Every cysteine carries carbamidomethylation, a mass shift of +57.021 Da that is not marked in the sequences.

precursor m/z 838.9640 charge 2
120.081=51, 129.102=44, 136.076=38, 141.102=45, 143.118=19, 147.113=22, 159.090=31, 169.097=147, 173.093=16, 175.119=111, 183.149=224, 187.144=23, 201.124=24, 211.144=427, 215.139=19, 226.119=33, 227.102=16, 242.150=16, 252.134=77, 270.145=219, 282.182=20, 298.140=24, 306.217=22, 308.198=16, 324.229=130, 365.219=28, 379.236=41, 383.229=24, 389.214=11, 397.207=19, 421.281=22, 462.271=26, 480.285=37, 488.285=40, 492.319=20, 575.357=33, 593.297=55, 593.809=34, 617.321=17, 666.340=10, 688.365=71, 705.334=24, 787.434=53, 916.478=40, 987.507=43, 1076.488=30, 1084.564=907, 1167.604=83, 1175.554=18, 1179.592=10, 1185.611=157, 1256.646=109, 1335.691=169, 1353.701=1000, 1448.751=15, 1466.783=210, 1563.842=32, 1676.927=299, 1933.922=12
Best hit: IPLPATPAEVAEVVDR [99%]
Calculated monoisotopic mass: 1675.9145 Da | Matched intensity: 89% | Bonds covered: 14 of 15
Ion assignments:
141.102	int. PA-CO
169.097	int. PA
173.093	int. AT
175.119	y1
183.149	a2
211.144	b2
252.134	int. PAT-H2O
270.145	int. PAT
282.182	int. LPA
298.140	int. PAE
306.217	b3-H2O
308.198	int. PLP
324.229	b3
379.236	int. PLPA
383.229	int. LPAT
389.214	y3
397.207	int. PAEV
421.281	b4
480.285	int. PLPAT
488.285	y4
492.319	b5
575.357	b6-H2O
617.321	y5
688.365	y6
787.434	y7
916.478	y8
987.507	y9
1084.564	y10
1167.604	y11-H2O
1185.611	y11
1256.646	y12
1335.691	y13-H2O
1353.701	y13
1466.783	y14
1563.842	y15
1676.927	parent

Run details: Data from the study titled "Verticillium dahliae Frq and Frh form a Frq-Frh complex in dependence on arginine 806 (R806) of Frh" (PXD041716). Species of origin: Verticillium dahliae JR2. Conditions of this sample: strain: JR2; material: mycelium; medium: simulated xylem medium; time: 2 days; extract: GFP pull-down eluate. Digestion of the proteins employed trypsin. Mass spectrometer used: Q Exactive HF. Multiply charged fragments may be listed at their singly charged m/z, since the data were charge-deconvoluted.